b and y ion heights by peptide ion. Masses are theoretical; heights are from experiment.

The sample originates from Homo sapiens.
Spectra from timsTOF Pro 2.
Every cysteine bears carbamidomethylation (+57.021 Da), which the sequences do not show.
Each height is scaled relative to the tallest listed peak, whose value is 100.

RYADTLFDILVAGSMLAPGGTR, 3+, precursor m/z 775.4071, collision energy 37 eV
333.188 <19> (y3+)
487.262 <55> (y5+)
491.735 <40> (b8++)
548.277 <89> (b9++)
802.927 <100> (y16++)
889.456 <72> (y9+)
946.477 <21> (y10+)
1017.515 <92> (y11+)
1208.631 <21> (b10+)
1307.699 <23> (b11+)

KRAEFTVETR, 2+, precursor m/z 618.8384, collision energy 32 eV
276.167 <94> (y2+)
285.203 <39> (b2+)
485.283 <74> (b4+)
504.278 <12> (y4+)
605.325 <24> (y5+)
632.352 <58> (b5+)
733.399 <23> (b6+)
752.394 <78> (y6+)
832.468 <25> (b7+)
881.436 <32> (y7+)
952.473 <35> (y8+)
961.510 <27> (b8+)
1062.558 <100> (b9+)
1108.575 <42> (y9+)

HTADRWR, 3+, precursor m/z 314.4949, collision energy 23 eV
239.114 <39> (b2+)
259.153 <84> (y3++)
291.143 <12> (b5++)
310.151 <63> (b3+)
316.667 <36> (y4++)
352.185 <40> (y5++)
361.198 <100> (y2+)
402.709 <32> (y6++)
425.178 <28> (b4+)
517.299 <12> (y3+)
581.279 <6> (b5+)
632.326 <6> (y4+)

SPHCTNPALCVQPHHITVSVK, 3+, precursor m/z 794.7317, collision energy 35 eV
292.118 <88> (b5++)
432.282 <100> (y4+)
433.185 <20> (b8++)
460.769 <47> (y8++)
702.874 <65> (y12++)
951.007 <51> (y17++)
978.446 <27> (b9+)
1017.584 <49> (y9+)
1031.022 <41> (y18++)
1099.552 <49> (y19++)
1145.643 <55> (y10+)